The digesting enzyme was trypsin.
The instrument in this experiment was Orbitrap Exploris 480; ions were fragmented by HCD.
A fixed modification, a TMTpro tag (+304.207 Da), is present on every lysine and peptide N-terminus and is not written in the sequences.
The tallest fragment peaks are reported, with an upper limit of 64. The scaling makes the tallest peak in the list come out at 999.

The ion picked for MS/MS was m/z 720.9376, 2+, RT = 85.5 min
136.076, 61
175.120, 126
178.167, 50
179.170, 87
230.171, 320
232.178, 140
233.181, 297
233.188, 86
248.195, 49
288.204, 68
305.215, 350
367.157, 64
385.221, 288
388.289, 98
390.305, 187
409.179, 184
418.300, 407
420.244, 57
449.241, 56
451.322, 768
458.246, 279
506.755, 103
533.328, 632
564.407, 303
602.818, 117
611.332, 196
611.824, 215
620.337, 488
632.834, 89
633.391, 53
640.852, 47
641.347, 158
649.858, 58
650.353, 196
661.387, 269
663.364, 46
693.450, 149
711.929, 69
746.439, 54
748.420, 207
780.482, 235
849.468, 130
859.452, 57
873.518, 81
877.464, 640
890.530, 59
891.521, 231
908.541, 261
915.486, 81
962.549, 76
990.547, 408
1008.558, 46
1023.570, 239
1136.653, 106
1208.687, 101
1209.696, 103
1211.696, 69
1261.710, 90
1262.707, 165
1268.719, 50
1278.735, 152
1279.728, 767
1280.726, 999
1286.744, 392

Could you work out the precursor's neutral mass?
First m/z − 1.00728, then × 2: 1439.861 Da.

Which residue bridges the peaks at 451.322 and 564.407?
Difference 113.085, in line with leucine or isoleucine (L/I) (residue mass 113.084).

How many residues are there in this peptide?
It has 7 residues.

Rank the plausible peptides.
LDQSEIK 0.85; or IDQSEIK 0.10
Mass alone cannot separate the I and L versions.

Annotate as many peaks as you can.
305.215 [intact tag]; 390.305 [a1]; 418.300 [b1]; 451.322 [y1]; 533.328 [b2]; 564.407 [y2]; 633.391 [a3]; 661.387 [b3]; 693.450 [y3]; 711.929 [p-H2O^2]; 748.420 [b4]; 780.482 [y4]; 849.468 [a5]; 859.452 [b5-H2O]; 877.464 [b5]; 890.530 [y5-H2O]; 891.521 [y5-NH3]; 908.541 [y5]; 962.549 [a6]; 990.547 [b6]; 1023.570 [y6]

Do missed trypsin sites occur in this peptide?
Zero.